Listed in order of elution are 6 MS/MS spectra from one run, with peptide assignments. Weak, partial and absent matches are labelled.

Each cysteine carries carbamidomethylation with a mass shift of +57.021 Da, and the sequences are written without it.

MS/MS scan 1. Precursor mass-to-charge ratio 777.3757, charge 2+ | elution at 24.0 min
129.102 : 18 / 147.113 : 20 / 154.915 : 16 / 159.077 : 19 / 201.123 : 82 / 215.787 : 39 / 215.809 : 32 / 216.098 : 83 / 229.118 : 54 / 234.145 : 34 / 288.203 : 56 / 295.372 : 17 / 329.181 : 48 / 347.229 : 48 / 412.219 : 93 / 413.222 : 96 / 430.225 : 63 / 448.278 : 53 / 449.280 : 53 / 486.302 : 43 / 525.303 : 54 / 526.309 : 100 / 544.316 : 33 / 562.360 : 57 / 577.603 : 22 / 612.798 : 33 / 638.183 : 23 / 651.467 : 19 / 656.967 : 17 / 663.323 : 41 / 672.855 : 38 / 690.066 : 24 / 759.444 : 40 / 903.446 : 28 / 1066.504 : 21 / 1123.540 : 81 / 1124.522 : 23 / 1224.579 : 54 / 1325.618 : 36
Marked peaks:
- y1+, 147.113
- y4+, 486.302
- y8+, 903.446
- y9+, 1066.504
- y10+, 1123.540
- y11+, 1224.579
- y11++, 612.798
- y12+, 1325.618
- y12++, 663.323
- b2+, 229.118
- y1-H2O+, 129.102
- a2+, 201.123
Putative peptide: DITTGYDSSQPNKK - very strong
Precursor mass error: -0.0 ppm; Matched intensity: 30%

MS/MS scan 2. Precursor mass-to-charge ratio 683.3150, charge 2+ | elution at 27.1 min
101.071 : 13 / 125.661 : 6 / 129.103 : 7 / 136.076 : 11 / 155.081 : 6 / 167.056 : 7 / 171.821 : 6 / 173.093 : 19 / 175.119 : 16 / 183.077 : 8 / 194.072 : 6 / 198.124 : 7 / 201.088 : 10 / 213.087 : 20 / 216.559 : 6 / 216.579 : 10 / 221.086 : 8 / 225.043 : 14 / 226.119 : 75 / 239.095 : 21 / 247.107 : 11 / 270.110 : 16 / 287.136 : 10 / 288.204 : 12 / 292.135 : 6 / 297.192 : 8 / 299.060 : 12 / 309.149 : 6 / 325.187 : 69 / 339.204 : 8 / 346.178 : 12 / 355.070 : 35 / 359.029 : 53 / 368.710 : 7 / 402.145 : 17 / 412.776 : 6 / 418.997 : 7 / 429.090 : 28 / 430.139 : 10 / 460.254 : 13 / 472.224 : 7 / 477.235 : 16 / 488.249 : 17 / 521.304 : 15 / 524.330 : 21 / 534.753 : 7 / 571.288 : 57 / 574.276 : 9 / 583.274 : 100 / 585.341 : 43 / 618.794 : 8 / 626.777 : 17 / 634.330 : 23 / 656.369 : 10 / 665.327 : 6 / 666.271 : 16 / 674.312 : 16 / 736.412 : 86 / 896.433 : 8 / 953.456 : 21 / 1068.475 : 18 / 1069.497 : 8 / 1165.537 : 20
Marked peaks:
- y1+, 175.119
- y2+, 288.204
- y4+, 524.330
- y6+, 736.412
- y6++, 368.710
- y7+, 896.433
- y8+, 953.456
- y8++, 477.235
- y9+, 1068.475
- y9++, 534.753
- y10+, 1165.537
- y10++, 583.274
- y11++, 618.794
- b2+, 201.088
- y10-H2O++, 574.276
- b2-H2O+, 183.077
- a2+, 173.093
- parent-H2O++, 674.312
- int. PDG, 270.110
- int. PDGC, 430.139
Putative peptide: EAPDGCPDHVLR - very strong
Precursor mass error: +0.8 ppm; Matched intensity: 37%

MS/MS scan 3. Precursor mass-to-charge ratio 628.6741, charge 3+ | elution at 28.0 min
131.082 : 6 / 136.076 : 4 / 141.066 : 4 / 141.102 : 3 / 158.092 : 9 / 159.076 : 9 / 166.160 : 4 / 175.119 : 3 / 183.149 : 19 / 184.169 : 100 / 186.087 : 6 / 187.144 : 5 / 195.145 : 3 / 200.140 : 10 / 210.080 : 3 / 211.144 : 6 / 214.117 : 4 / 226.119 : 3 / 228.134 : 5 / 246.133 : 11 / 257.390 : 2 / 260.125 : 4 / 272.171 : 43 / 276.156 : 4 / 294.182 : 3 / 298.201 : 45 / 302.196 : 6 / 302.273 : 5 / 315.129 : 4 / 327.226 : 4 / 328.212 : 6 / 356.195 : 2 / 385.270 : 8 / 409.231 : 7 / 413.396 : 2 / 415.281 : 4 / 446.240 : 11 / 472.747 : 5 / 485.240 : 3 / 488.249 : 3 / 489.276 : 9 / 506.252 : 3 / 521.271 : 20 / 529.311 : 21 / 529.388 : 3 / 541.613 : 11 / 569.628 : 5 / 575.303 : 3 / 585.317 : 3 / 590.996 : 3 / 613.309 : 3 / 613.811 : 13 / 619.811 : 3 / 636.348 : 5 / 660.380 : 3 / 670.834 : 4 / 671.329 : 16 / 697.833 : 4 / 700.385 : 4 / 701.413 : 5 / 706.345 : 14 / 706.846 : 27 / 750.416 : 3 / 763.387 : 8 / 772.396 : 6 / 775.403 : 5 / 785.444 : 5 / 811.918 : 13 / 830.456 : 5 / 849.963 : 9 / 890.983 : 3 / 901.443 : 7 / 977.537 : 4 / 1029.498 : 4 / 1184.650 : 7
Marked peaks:
- y2+, 276.156
- y7+, 701.413
- y8+, 830.456
- y11+, 1184.650
- y12++, 636.348
- y13++, 700.385
- y15++, 785.444
- y16++, 849.963
- b2+, 186.087
- b3+, 315.129
- b5+, 485.240
- a2+, 158.092
Putative peptide: NAEAVKSPEKEGVLGVEK - strong
Precursor mass error: +0.2 ppm; Matched intensity: 10%

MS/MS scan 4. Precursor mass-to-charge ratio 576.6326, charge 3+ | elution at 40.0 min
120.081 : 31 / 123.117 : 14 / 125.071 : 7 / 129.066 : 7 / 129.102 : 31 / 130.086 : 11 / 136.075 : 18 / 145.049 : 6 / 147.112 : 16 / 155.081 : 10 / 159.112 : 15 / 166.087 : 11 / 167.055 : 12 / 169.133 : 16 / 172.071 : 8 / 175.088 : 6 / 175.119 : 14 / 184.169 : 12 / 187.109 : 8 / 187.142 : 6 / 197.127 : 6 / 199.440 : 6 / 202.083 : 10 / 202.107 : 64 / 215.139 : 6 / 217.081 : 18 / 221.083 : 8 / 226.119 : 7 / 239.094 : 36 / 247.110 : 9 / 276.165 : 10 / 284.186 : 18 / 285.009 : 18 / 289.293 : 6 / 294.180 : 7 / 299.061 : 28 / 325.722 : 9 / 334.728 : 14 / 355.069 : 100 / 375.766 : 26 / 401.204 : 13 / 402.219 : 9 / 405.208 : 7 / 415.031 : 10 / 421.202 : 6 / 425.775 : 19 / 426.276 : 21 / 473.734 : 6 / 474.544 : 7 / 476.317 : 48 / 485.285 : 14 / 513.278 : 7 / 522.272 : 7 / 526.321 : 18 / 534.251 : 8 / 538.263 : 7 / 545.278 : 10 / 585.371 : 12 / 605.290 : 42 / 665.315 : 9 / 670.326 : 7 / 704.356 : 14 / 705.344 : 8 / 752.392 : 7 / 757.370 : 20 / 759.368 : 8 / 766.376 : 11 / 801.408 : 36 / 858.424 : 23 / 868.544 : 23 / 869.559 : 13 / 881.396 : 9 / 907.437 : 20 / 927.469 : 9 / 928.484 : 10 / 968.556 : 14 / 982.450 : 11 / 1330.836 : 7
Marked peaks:
- y1+, 175.119
- y2+, 276.165
- y3+, 405.208
- y4+, 534.251
- y5+, 605.290
- y6+, 704.356
- y7+, 801.408
- y7++, 401.204
- y8+, 858.424
- b6+, 757.370
- b8+, 927.469
- y8-NH3++, 421.202
- y12-H2O++, 670.326
Putative peptide: KELEEQLGPVAEETR - very strong
Precursor mass error: +1.3 ppm; Matched intensity: 17%

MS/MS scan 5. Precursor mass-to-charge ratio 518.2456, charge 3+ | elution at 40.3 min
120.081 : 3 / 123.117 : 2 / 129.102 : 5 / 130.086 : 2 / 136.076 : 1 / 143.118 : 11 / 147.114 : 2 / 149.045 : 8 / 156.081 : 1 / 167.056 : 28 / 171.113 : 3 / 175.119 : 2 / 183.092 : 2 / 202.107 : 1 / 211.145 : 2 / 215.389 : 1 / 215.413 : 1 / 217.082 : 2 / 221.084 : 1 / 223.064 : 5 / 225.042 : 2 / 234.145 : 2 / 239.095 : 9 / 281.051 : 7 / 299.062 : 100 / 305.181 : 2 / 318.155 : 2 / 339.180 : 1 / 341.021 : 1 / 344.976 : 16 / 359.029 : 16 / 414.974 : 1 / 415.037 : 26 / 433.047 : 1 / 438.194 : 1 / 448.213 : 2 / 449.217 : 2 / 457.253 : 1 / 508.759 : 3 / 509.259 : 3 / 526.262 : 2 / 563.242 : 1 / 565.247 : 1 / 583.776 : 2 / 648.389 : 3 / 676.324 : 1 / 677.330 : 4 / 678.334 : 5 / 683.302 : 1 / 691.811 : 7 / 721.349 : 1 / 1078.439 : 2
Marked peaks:
- y1+, 147.114
- y2+, 234.145
- y3+, 305.181
- y9++, 526.262
- y10++, 583.776
- y12++, 691.811
- b2+, 171.113
- y1-H2O+, 129.102
- y1-NH3+, 130.086
- y12-NH3++, 683.302
- a2+, 143.118
- Imm-F, 120.081
Putative peptide: GLSEDFQRAEDASK - strong
Precursor mass error: -1.0 ppm; Matched intensity: 14%

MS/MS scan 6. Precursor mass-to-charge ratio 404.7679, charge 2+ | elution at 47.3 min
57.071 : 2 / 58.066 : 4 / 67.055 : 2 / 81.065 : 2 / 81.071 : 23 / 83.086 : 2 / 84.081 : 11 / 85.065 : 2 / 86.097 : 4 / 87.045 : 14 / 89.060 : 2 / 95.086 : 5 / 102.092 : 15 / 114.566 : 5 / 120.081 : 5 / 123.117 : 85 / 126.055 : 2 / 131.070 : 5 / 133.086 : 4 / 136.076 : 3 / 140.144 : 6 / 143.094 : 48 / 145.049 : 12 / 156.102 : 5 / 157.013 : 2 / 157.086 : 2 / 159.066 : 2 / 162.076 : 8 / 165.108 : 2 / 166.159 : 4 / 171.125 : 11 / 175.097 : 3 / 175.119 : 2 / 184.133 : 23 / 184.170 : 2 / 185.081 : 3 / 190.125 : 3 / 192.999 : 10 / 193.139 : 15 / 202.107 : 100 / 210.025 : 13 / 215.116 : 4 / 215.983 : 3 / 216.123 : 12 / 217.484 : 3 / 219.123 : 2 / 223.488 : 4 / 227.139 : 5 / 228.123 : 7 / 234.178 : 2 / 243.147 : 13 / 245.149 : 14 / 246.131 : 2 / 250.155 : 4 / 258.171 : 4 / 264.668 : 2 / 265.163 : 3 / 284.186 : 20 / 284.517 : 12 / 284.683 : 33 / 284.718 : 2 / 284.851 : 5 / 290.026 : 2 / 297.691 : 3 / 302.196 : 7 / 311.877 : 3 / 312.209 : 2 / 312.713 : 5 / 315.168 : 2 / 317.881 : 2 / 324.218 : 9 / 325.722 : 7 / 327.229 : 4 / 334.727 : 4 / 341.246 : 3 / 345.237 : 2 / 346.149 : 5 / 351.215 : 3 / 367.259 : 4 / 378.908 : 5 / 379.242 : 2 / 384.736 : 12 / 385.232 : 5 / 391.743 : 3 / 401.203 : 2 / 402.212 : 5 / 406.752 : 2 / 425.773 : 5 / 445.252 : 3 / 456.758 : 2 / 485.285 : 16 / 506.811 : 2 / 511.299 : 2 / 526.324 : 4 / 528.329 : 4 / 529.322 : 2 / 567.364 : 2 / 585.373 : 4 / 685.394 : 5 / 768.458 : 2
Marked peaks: no assignments
Putative peptide: no confident match

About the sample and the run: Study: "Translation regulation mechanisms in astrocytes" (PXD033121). organism=Mus musculus. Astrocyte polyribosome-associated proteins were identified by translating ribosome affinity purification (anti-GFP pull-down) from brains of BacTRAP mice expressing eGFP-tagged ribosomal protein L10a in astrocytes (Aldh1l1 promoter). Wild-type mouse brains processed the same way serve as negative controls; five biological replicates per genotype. The digesting enzyme was trypsin. The instrument was Q Exactive HF, and the fragmentation method was HCD.